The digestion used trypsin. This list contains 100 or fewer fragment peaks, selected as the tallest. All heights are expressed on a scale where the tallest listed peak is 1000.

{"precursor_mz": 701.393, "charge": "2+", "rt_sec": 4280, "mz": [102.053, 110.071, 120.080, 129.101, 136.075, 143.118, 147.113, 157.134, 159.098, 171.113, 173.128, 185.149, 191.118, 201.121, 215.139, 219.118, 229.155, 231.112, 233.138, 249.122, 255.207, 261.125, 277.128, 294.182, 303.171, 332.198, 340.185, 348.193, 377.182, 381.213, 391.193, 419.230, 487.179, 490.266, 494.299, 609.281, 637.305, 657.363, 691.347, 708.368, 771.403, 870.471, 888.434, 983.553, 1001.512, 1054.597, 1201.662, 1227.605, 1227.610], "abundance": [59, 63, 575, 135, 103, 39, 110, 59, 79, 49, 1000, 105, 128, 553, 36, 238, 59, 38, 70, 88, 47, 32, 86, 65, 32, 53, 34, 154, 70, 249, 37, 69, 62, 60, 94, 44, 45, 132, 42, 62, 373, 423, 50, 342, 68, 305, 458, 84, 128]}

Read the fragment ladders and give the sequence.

The precursor has m/z 701.393 and charge 2+, which gives a neutral mass of 1400.771 Da.

Start at 19.018 (water plus a proton) and follow the y series from the C-terminus:
y1 147.113: +128.095 = K
y2 294.182: +147.069 = F
y3 381.213: +87.031 = S
y4 494.299: +113.086 = L/I
y5 657.363: +163.064 = Y
y6 771.403: +114.040 = N
y7 870.471: +99.068 = V
y8 983.553: +113.082 = L/I
y9 1054.597: +71.044 = A
y10 1201.662: +147.065 = F
Between the last y ion and the whole peptide (MH+): 200.12 = perhaps L/I + S, or T + V (order unknown)

b ions, from the N-terminus, starting at a proton (1.007):
b2 201.121: +200.114 = perhaps L/I + S, or T + V (order unknown)
b3 348.193: +147.072 = F
b4 419.230: +71.037 = A

So far the sequence reads [200.114]FALVNYLSFK, with masses in place of the unread parts. L stands for leucine or isoleucine, which have the same mass.

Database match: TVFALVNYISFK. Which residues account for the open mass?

- TV: calculated 200.116, observed 200.114
Calculated mass 1400.770 Da; observed 1400.771 Da.

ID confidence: 99%
Marked peaks: 147.113 (y1) | 294.182 (y2) | 381.213 (y3) | 494.299 (y4) | 657.363 (y5) | 771.403 (y6) | 870.471 (y7) | 983.553 (y8) | 1054.597 (y9) | 1201.662 (y10) | 201.121 (b2) | 348.193 (b3) | 419.230 (b4) | 129.101 (y1-18) | 173.128 (a2) | 332.198 (internal-FAL) | 377.182 (internal-VNY) | 490.266 (internal-LVNY) | 120.080 (imm(F)) | 136.075 (imm(Y))